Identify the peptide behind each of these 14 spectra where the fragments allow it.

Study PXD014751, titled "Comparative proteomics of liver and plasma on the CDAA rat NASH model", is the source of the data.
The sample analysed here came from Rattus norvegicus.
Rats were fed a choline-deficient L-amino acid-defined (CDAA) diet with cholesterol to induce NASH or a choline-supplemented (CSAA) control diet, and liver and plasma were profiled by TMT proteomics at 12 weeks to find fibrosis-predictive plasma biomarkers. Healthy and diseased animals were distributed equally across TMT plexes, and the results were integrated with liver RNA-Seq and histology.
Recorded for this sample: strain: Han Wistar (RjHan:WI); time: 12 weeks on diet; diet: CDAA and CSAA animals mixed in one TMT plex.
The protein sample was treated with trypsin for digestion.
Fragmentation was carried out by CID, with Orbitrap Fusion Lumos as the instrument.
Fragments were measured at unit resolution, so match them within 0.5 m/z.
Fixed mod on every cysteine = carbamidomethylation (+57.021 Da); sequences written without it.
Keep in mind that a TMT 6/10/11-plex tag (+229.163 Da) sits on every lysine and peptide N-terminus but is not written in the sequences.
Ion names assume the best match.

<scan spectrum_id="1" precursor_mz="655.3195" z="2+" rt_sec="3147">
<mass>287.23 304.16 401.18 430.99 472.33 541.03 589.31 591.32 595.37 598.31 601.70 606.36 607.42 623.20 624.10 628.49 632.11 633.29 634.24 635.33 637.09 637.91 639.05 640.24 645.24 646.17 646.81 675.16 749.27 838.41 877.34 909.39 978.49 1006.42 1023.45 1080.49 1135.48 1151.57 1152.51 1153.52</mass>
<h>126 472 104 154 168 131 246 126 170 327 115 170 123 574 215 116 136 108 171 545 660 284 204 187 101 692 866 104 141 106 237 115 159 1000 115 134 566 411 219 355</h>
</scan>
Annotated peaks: 304.16 y2, 675.16 y5, 838.41 y6, 909.39 y7, 1023.45 y8, 287.23 b1, 401.18 b2, 472.33 b3, 635.33 b4, 749.27 b5, 877.34 b6, 1006.42 b7, 1135.48 b8, 978.49 a7, 646.17 p-H2O++
Peptide: GNAYNQEER
Assignment confidence: 99%
Not ruled out: none
Modified residues: only the fixed ones; Calculated mass: 1308.6261 Da; Error: -1.3 ppm; Cleavages seen: 8 of 8; Residues the ladder does not order: none

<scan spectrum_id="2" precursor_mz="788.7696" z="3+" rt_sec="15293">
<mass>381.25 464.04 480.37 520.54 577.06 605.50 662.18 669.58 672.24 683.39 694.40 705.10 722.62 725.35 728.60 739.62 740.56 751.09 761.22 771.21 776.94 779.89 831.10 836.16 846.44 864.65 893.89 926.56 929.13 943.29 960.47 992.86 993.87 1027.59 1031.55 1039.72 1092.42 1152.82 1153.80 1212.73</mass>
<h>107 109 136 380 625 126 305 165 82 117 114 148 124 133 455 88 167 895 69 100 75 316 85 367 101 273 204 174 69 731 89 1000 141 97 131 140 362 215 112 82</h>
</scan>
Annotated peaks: 381.25 y3, 480.37 y4, 694.40 y6, 864.65 y8, 1027.59 y9, 1212.73 y11, 740.56 b5, 926.56 b7, 464.04 b7++, 1039.72 b8, 520.54 b8++, 1152.82 b9, 577.06 b9++, 605.50 b10++, 669.58 b11++, 751.09 b12++, 779.89 b13++, 836.16 b14++, 893.89 b15++, 943.29 b16++, 992.86 b17++, 1092.42 b19++, 846.44 y8-H2O, 722.62 b5-H2O, 1153.80 b9 iso1
Peptide: GIQLVGELIGQYGLDVVQAY
Assignment confidence: 90%
Not ruled out: none
Modified residues: only the fixed ones; Calculated mass: 2363.2940 Da; Error: -3.0 ppm; Cleavages seen: 13 of 19; Protein: 5-oxoprolinase (Oplah, P97608); Residues the ladder does not order: G1-V5, G6-E7, Q18-A19

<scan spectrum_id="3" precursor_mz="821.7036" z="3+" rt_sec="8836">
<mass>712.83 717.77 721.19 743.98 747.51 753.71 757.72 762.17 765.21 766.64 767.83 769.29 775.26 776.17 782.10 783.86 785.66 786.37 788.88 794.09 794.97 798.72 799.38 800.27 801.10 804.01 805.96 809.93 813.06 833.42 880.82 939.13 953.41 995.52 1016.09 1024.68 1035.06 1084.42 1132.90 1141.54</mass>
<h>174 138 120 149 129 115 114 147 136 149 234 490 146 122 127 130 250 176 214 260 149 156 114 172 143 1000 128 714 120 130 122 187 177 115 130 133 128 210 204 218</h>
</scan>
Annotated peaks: 712.83 b10++, 769.29 b11++, 833.42 b12++, 1141.54 b18++
Peptide: TEFSTQEDEQLQTQGNTDY
Assignment confidence: 60%
Not ruled out: none

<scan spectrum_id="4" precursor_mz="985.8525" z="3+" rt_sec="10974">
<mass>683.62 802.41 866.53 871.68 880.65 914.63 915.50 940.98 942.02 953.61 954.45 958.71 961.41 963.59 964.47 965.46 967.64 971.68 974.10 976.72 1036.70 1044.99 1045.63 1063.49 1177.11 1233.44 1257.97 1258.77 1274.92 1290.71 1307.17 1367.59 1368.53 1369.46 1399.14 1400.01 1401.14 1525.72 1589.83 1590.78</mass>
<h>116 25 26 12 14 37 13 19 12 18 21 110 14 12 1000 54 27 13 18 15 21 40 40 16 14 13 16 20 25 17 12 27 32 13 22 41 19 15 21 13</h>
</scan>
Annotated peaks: 683.62 y7++, 1044.99 y14++, 866.53 b5, 1589.83 b12, 1590.78 b12 iso1
Peptide: LM(+15.99)FNDFLSSSSDKQNNLYK isolated at M+1
Assignment confidence: 50%
Not ruled out: LM(+15.99)FNDFLSSSSDKQ(+0.98)NNLYK (5%); LM(+15.99)FNDFLSSSSDKQNN(+0.98)LYK (5%); LM(+15.99)FNDFLSSSSDKQN(+0.98)NLYK (5%)

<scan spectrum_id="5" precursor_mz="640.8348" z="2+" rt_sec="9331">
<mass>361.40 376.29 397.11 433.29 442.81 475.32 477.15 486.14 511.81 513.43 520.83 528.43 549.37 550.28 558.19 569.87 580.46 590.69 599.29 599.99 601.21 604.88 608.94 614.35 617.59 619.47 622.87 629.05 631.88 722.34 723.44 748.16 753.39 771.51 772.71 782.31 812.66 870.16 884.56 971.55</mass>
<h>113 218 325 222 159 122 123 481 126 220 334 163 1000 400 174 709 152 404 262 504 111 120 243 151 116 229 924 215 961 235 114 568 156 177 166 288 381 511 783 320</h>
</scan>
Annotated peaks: 397.11 y4, 753.39 y7, 528.43 b3, 771.51 b5, 884.56 b6, 971.55 b7, 631.88 p-H2O++
Peptide: QAVDQISSGF
Assignment confidence: 50%
Not ruled out: none

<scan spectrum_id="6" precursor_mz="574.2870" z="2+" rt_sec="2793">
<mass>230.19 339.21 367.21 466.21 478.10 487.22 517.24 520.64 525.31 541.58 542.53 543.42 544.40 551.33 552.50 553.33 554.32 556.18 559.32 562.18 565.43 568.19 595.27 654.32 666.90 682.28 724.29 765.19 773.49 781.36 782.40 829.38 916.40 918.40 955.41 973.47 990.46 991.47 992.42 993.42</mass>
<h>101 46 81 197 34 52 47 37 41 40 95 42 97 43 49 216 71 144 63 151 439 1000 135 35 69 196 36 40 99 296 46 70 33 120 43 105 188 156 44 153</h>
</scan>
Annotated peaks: 466.21 y4, 595.27 y5, 724.29 y6, 781.36 y7, 367.21 b1, 553.33 b3, 682.28 b4, 829.38 b5, 916.40 b6, 973.47 b7, 487.22 b7++, 955.41 b7-H2O, 339.21 a1, 525.31 a3, 654.32 a4, 565.43 p-H2O++, 554.32 b3 iso1, 782.40 y7 iso1
Peptide: HGEEFSGR
Assignment confidence: 99%
Not ruled out: none
Modified residues: only the fixed ones; Calculated mass: 1146.5621 Da; Error: -2.3 ppm; Cleavages seen: 7 of 7; Protein: Cytochrome P450 2C13, male-specific (Cyp2c13, P20814); Residues the ladder does not order: none

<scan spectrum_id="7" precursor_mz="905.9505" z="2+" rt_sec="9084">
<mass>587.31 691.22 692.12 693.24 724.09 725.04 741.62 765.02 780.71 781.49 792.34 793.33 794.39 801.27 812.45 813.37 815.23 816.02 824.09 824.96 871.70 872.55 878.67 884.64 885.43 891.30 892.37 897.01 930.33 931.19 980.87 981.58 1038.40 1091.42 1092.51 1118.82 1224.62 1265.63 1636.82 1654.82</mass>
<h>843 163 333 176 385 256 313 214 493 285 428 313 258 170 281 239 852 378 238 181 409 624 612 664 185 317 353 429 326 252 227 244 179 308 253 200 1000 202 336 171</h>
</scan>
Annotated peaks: 587.31 y5, 1118.82 y10, 1265.63 y11, 1038.40 b7, 1224.62 b9, 1636.82 b13, 891.30 b6-H2O, 892.37 b6-NH3, 897.01 p-H2O++
Peptide: STQFTDEADILADR
Assignment confidence: 70%
Not ruled out: none

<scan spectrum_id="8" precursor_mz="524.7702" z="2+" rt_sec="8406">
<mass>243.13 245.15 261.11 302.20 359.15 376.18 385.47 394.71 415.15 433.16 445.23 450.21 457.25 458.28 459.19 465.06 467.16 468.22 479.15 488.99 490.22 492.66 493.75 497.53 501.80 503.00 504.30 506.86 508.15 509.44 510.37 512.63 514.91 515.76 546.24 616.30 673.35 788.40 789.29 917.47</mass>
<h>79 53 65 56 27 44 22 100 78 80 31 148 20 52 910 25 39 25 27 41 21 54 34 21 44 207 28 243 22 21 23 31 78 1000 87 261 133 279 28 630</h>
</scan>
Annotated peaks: 261.11 y2, 376.18 y3, 433.16 y4, 546.24 y5, 359.15 b1, 616.30 b4, 673.35 b5, 788.40 b6, 917.47 b7, 243.13 y2-H2O, 415.15 y4-H2O, 515.76 p-H2O++, 789.29 b6 iso1
Peptide: EGSLGDEL
Assignment confidence: 99%
Not ruled out: none
Modified residues: only the fixed ones; Calculated mass: 1047.5287 Da; Error: -2.7 ppm; Cleavages seen: 6 of 7; Protein: Potassium channel tetramerization domain containing 12 (Kctd12, A0A8I5Y7I2); Residues the ladder does not order: G2-S3

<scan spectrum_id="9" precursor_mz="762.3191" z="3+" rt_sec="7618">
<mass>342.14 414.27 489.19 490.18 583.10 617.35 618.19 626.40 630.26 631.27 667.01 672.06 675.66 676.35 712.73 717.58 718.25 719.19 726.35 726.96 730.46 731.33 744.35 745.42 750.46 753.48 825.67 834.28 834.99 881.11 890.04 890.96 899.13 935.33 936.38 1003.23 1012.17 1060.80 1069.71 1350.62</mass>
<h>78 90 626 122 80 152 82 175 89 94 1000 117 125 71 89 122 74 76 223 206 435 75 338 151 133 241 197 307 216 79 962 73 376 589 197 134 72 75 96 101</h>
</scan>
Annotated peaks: 489.19 y4, 618.19 y5, 719.19 y6, 834.28 y7, 935.33 y8, 414.27 b2, 630.26 b4, 583.10 b9++, 626.40 b10++, 1350.62 b11, 675.66 b11++, 726.35 b12++, 899.13 b15++, 1012.17 b17++, 1069.71 b18++, 718.25 y13-H2O++, 617.35 b10-H2O++, 667.01 b11-H2O++, 890.04 b15-H2O++, 1003.23 b17-H2O++, 490.18 y4 iso1, 936.38 y8 iso1
Peptide: AISEDSGCDSVTDTEPEDE
Assignment confidence: 90%
Not ruled out: none
Modified residues: only the fixed ones; Calculated mass: 2283.9376 Da; Error: -0.9 ppm; Cleavages seen: 11 of 18; Protein: Phosphoinositide-3-kinase adaptor protein 1 (Pik3ap1, F1M784); Residues the ladder does not order: A1-I2, S3-E4, D5-D9, P16-E17

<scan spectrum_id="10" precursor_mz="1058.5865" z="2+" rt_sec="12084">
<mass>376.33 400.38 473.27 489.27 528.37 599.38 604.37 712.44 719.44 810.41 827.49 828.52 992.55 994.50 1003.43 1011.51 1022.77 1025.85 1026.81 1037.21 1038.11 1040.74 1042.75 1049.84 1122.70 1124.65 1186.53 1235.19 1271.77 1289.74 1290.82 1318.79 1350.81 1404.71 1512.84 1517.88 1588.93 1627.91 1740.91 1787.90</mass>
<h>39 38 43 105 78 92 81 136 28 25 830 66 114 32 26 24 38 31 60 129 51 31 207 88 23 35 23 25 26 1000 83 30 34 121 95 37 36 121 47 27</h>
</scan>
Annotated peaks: 376.33 y1, 489.27 y2, 604.37 y3, 719.44 y4, 992.55 y6, 1289.74 y9, 1404.71 y10, 1517.88 y11, 1588.93 y12, 1787.90 y14, 400.38 b2, 528.37 b3, 599.38 b4, 712.44 b5, 827.49 b6, 1011.51 b8, 1124.65 b9, 1512.84 b12, 1627.91 b13, 1740.91 b14, 1271.77 y9-H2O, 810.41 b6-NH3, 994.50 b8-NH3, 1049.84 p-H2O++, 828.52 b6 iso1, 1290.82 y9 iso1
Peptide: VAQAIDPSLSWDDIK
Assignment confidence: 99%
Not ruled out: none
Modified residues: only the fixed ones; Calculated mass: 2115.1618 Da; Error: -1.6 ppm; Cleavages seen: 12 of 14; Protein: 2-Hydroxyacid oxidase 1 (Hao1, B0BNF9); Residues the ladder does not order: P7-S8, S10-W11

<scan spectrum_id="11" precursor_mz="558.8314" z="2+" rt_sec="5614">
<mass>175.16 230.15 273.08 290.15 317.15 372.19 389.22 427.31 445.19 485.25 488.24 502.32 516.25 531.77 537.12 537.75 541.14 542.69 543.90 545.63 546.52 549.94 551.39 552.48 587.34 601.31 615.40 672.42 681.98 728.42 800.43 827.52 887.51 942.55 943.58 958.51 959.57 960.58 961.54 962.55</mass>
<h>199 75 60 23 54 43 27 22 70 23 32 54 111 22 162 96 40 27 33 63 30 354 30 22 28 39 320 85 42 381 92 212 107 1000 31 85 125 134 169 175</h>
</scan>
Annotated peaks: 175.16 y1, 290.15 y2, 389.22 y3, 502.32 y4, 601.31 y5, 672.42 y6, 800.43 y7, 317.15 b1, 445.19 b2, 516.25 b3, 615.40 b4, 728.42 b5, 827.52 b6, 942.55 b7, 273.08 y2-NH3, 372.19 y3-NH3, 485.25 y4-NH3, 427.31 b2-H2O, 488.24 a3, 587.34 a4, 549.94 p-H2O++, 943.58 b7 iso1
Peptide: SQAVLVDR
Assignment confidence: 99%
Not ruled out: none
Modified residues: only the fixed ones; Calculated mass: 1115.6502 Da; Error: -1.7 ppm; Cleavages seen: 7 of 7; Residues the ladder does not order: none

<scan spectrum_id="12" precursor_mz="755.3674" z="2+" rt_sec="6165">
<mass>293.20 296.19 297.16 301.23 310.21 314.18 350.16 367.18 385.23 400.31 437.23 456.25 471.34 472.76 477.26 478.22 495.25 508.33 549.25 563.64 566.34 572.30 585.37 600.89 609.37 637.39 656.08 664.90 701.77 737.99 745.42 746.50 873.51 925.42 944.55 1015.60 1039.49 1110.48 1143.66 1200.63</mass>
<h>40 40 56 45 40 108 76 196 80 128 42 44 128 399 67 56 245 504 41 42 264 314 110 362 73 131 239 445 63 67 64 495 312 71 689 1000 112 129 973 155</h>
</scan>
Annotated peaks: 310.21 y2, 367.18 y3, 495.25 y4, 566.34 y5, 637.39 y6, 925.42 y8, 1039.49 y9, 1110.48 y10, 301.23 b1, 400.31 b2, 471.34 b3, 585.37 b4, 745.42 b5, 873.51 b6, 944.55 b7, 1015.60 b8, 1143.66 b9, 1200.63 b10, 293.20 y2-NH3, 350.16 y3-NH3, 477.26 y4-H2O, 549.25 y5-NH3, 746.50 p-H2O++
Peptide: AVANCQAAQGQY
Assignment confidence: 99%
Not ruled out: none
Modified residues: only the fixed ones; Calculated mass: 1508.7245 Da; Error: -2.8 ppm; Cleavages seen: 10 of 11; Protein: Fructose-bisphosphate aldolase B (Aldob, P00884); Residues the ladder does not order: Q11-Y12

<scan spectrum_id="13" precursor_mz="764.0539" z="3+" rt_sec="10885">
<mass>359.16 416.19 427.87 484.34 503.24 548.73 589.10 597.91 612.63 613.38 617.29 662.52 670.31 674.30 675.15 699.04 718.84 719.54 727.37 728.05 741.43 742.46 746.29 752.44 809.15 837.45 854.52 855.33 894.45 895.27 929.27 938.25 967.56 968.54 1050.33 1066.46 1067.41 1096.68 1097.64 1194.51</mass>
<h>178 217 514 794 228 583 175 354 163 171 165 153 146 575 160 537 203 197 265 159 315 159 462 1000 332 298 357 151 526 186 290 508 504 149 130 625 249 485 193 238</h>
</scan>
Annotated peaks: 359.16 y3, 416.19 y4, 503.24 y5, 617.29 y6, 674.30 y7, 894.45 y9, 1066.46 y11, 1194.51 y12, 597.91 y12++, 662.52 y13++, 718.84 y14++, 741.43 b5, 854.52 b6, 427.87 b6++, 967.56 b7, 1096.68 b8, 670.31 b10++, 699.04 b11++, 727.37 b12++, 809.15 b13++, 938.25 b16++, 837.45 y8 or b14++, 675.15 y7 iso1, 742.46 b5 iso1, 855.33 b6 iso1, 895.27 y9 iso1, 968.54 b7 iso1, 1067.41 y11 iso1, 1097.64 b8 iso1
Peptide: APITELLEQN(+0.98)GGYGNSGPSR
Assignment confidence: 95%
Not ruled out: none
Modified residues: deamidation on N10; Calculated mass: 2289.1440 Da; Error: -1.8 ppm; Cleavages seen: 13 of 19; Protein: Cyclin-G-associated kinase (Gak, P97874); Residues the ladder does not order: A1-E5, P18-R20

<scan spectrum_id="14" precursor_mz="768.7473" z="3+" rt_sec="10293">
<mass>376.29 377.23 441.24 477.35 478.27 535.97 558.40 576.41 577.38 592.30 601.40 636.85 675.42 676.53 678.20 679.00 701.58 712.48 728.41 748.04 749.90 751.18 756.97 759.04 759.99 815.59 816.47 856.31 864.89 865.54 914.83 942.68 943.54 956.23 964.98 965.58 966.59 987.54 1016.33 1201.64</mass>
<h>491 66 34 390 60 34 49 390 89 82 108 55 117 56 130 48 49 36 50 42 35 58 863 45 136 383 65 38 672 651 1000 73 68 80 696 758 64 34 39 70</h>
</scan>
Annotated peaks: 376.29 y1, 477.35 y2, 576.41 y3, 675.42 y4, 987.54 b6, 1201.64 b8, 601.40 b8++, 636.85 b9++, 701.58 b10++, 759.04 b11++, 815.59 b12++, 864.89 b13++, 914.83 b14++, 964.98 b15++, 558.40 y3-H2O, 592.30 b8-H2O++, 749.90 b11-H2O++, 956.23 b15-H2O++, 377.23 y1 iso1, 478.27 y2 iso1, 577.38 y3 iso1, 676.53 y4 iso1
Peptide: DEQQEQTIAEDLVVTK
Assignment confidence: 90%
Not ruled out: none
Modified residues: only the fixed ones; Calculated mass: 2303.2262 Da; Error: -2.7 ppm; Cleavages seen: 9 of 15; Protein: Proliferation-associated protein 2G4 (Pa2g4, Q6AYD3); Residues the ladder does not order: D1-Q6, T7-I8